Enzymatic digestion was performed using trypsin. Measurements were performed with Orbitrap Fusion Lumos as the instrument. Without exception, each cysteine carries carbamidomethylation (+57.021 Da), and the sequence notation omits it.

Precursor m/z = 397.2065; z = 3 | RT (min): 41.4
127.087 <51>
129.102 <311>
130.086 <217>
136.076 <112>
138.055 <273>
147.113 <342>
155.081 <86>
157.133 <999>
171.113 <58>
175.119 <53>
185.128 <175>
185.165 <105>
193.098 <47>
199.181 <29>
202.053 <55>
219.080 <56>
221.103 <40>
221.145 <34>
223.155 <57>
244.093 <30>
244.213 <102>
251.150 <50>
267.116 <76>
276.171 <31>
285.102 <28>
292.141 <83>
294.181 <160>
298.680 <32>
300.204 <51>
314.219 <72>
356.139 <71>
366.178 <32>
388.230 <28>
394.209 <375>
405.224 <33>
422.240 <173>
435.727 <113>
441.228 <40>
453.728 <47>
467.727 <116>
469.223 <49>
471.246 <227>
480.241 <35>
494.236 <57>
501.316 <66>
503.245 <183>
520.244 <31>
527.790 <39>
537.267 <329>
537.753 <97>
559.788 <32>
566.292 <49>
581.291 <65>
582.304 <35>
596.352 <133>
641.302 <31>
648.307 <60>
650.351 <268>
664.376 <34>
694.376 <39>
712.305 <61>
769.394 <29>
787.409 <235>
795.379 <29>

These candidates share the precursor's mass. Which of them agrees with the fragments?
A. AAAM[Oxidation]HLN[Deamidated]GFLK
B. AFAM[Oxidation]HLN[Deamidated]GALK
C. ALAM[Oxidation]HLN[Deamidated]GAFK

C; ALAM[Oxidation]HLN[Deamidated]GAFK. Matches (b and y ions) = 2 for A, 2 for B and 11 for C.

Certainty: very high
Ions assigned: 129.102 [y1-H2O], 130.086 [y1-NH3], 147.113 [y1], 157.133 [a2], 185.128 [b2], 219.080 [AM[Oxidation] internal], 223.155 [HL-CO internal], 244.093 [N[Deamidated]GA internal], 251.150 [HL internal], 276.171 [y2-H2O], 285.102 [M[Oxidation]H internal], 294.181 [y2], 356.139 [AM[Oxidation]H internal], 366.178 [HLN[Deamidated] internal], 394.209 [y7^2+], 422.240 [y4], 435.727 [y8-CH4SO^2+], 467.727 [y8^2+], 469.223 [LAM[Oxidation]H internal], 471.246 [y9-CH4SO^2+], 503.245 [y9^2+], 520.244 [y5-NH3], 527.790 [y10-CH4SO^2+], 537.267 [y5], 559.788 [y10^2+], 650.351 [y6], 787.409 [y7]